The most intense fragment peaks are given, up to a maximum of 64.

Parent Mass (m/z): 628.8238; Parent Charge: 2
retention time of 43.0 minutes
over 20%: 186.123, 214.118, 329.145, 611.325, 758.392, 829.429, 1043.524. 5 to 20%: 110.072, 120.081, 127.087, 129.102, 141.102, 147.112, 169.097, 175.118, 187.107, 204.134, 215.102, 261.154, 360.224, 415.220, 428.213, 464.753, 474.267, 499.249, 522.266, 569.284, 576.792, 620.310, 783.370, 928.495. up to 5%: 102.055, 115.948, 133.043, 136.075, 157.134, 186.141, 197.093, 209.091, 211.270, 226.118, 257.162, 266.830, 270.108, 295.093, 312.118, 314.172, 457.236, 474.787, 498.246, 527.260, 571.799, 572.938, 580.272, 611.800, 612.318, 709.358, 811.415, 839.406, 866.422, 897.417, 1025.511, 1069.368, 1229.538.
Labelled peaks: 147.112 [y1], 204.134 [y2], 261.154 [y3], 360.224 [y4], 474.267 [y5], 611.325 [y6], 758.392 [y7], 829.429 [y8], 415.220 [y8++], 928.495 [y9], 464.753 [y9++], 1043.524 [y10], 522.266 [y10++], 571.799 [y11++], 214.118 [b2], 329.145 [b3], 428.213 [b4], 499.249 [b5], 783.370 [b7], 897.417 [b8], 527.260 [b10++], 129.102 [y1-H2O], 187.107 [y2-NH3], 457.236 [y5-NH3], 1025.511 [y10-H2O], 197.093 [b2-NH3], 312.118 [b3-NH3], 186.123 [a2], 620.310 [precursor-NH3++], 215.102 [int(VD)], 314.172 [int(VDV)], 498.246 [int(FHNV)], 110.072 [H immonium], 120.081 [F immonium]
First choice: NVDVAFHNVGGK (near certain, 99%)
PTMs: none
Error: +1.7 ppm
Matched intensity: 81%
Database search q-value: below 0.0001
Neutral mass: 1255.633 Da
Residues whose order the peaks leave open: none

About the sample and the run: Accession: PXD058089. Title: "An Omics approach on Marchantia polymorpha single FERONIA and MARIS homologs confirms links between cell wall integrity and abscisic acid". Source organism: Marchantia polymorpha. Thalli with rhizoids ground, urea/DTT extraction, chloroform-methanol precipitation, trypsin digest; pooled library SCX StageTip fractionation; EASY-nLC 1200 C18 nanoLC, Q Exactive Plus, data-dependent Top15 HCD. Sample conditions: run type: fraction series; material: thallus with rhizoids; pooled conditions: Tak-1, Tak-2, Mpfer-1, Mpmri-1; extract: strong cation exchange fractionation; fraction: SCX fraction 8. Enzymatic digestion was performed using trypsin. Acquired on Q Exactive Plus with HCD.